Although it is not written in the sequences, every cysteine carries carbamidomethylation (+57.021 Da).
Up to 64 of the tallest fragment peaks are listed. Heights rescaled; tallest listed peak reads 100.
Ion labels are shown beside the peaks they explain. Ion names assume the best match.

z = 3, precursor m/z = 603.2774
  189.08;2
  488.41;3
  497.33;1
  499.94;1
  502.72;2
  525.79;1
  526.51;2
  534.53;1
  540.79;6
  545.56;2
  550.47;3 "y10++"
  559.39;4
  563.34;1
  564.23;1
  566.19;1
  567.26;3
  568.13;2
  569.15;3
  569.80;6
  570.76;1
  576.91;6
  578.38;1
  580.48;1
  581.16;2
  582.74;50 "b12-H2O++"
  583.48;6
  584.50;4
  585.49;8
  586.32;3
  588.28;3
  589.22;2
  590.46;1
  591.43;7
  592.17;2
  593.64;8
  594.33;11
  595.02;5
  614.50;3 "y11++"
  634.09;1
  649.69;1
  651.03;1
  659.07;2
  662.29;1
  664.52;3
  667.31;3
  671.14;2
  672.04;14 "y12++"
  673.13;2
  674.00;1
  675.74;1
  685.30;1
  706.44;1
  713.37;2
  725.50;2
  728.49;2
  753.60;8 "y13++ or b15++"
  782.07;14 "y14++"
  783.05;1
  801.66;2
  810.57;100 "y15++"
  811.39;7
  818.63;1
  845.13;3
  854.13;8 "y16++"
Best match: TSGGYDQTATLSEHGQR (very strong)
Mods: none; Formula: C73H114N24O30; Calculated mass: 1806.8133 Da; Precursor mass error: -1.6 ppm; Backbone bonds with an ion: 6 of 16; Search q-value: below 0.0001; Residues whose order the peaks leave open: G4-Y5, T8-R17

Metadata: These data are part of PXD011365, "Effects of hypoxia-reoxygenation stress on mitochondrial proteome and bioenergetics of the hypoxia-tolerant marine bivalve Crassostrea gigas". The analysed material came from Magallana gigas. The study asks how hypoxia-reoxygenation stress changes mitochondrial function and the mitochondrial proteome and phosphoproteome of the hypoxia-tolerant Pacific oyster. Gill mitochondria from oysters exposed to normoxia (control), 24 h hypoxia, or hypoxia followed by 1 h reoxygenation were analysed. Total mitochondrial proteome (n=3 per condition) and phosphoprotein-enriched fractions (n=5 per condition) were measured. Recorded for this sample: material: gill mitochondria; extract: phosphoprotein-enriched mitochondrial proteins. Cleavage enzyme: trypsin. Fragment tolerance: 0.5 m/z.